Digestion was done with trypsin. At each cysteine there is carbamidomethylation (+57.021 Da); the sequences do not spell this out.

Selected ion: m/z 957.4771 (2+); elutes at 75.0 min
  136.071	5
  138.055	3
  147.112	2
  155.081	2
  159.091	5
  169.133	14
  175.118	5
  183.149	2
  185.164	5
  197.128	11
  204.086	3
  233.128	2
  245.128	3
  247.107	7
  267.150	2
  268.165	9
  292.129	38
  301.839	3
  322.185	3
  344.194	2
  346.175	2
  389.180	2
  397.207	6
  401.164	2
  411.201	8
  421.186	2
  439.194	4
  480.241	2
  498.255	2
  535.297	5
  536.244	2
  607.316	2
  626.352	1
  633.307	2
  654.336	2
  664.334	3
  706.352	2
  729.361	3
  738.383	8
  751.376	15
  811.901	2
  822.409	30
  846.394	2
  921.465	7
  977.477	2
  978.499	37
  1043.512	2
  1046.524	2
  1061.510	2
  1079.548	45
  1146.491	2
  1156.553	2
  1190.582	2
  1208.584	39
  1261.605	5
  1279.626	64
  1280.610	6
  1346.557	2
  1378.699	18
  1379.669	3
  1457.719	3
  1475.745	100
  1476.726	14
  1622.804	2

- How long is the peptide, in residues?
  Residue count: 18.

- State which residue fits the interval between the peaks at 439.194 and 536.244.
  The residue mass of proline (P) is 97.053, which matches the gap of 97.050.

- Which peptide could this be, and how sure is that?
  SGFFPVAETGVASENVFR
Est. probability: 99%

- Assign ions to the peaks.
  y1 175.118 | y2 322.185 | y4 535.297 | y5 664.334 | y6 751.376 | y7 822.409 | y8 921.465 | y9 978.499 | y10 1079.548 | y11 1208.584 | y12 1279.626 | y13 1378.699 | y14 1475.745 | y14++ 738.383 | y15 1622.804 | y15++ 811.901 | b3 292.129 | b4 439.194 | b5 536.244 | b7 706.352 | b14 1379.669 | y11-H2O 1190.582 | y12-H2O 1261.605 | y14-H2O 1457.719 | y14-H2O++ 729.361 | b4-H2O 421.186 | a4 411.201 | internal PV-CO 169.133 | internal PV 197.128 | internal FP 245.128 | internal PVA 268.165 | internal FPV 344.194 | internal PVAE 397.207 | internal PVAET 498.255